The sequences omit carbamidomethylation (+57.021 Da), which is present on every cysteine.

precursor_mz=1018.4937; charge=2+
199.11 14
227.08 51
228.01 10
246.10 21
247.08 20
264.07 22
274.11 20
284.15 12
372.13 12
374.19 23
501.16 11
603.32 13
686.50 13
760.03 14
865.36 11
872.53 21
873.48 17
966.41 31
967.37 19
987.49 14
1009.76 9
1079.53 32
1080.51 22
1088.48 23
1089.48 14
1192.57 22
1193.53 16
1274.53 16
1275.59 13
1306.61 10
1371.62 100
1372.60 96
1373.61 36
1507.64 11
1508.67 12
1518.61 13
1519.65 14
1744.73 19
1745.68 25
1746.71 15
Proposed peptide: no reliable match
Precursor neutral mass: 2034.973 Da

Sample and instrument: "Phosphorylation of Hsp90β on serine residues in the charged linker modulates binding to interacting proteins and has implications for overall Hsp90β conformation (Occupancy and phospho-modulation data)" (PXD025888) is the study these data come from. Organism(s): Homo sapiens. MS/MS acquired on Orbitrap Fusion. Low-resolution MS/MS; allow 0.5 m/z on fragment masses.